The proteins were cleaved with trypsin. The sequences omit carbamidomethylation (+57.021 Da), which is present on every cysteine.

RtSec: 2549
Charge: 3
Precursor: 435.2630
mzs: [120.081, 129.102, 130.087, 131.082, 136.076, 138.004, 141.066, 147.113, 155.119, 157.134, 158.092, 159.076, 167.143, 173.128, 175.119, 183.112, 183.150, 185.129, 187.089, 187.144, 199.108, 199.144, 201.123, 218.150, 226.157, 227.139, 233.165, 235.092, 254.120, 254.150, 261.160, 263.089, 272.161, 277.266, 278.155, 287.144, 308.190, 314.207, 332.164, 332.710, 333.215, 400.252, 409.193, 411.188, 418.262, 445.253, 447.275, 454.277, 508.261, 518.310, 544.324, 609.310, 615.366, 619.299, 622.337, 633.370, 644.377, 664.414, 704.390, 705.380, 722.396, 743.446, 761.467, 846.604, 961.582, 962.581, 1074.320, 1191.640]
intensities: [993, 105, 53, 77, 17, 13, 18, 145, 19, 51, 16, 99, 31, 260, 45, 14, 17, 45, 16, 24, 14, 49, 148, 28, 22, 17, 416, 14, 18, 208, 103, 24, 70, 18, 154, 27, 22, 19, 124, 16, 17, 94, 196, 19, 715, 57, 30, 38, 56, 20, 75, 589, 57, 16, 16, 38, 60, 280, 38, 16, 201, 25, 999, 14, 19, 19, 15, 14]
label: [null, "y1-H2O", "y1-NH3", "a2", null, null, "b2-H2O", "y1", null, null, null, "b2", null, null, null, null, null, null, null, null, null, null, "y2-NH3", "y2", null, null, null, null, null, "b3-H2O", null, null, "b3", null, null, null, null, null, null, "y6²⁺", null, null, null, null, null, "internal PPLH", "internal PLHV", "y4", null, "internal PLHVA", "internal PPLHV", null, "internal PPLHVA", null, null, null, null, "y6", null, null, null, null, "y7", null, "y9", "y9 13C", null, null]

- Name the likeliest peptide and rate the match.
  ASLASLPPLHVAK (confidence 99%)

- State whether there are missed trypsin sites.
  No site was missed.

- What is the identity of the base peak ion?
  m/z: 761.467 | Ion: y7 | Description: the last 7 residues (PPLHVAK), charge 1+